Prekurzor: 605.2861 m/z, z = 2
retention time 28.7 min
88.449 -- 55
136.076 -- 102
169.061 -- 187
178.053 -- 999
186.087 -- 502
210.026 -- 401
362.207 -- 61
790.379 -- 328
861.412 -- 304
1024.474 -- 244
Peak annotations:
362.207: y4
790.379: y8
861.412: y9
1024.474: y10
186.087: b2
169.061: b2-NH3
136.076: immonium Y
Candidate sequences:
1. GQYAGGWQGGTK (0.90)
Mods: none | Elemental formula: C53H76N16O17 | Error: +0.2 ppm | Intensity explained: 54% | Protein: Glucose-6-phosphate 1-dehydrogenase (zwf, A0A9R0U899) | Residues: 306-317 | Organism: Amycolatopsis mediterranei | Observed mass: 1208.558 Da | Stretches of unproven order: G1-Q2, G5-Q8, G9-K12

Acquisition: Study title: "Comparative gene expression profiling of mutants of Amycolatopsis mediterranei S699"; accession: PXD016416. Species: Amycolatopsis mediterranei S699. Proteome profiling compares wild type Amycolatopsis mediterranei S699 with the mutant DCO#34, which produces 24-desmethylrifamycin B, at 42 h and 96 h of growth to study how rifamycin and its analog are made. A strain that does not produce the analog serves as negative control. Sample conditions: material: cells. Digestion protease: trypsin. Acquisition instrument: Q Exactive.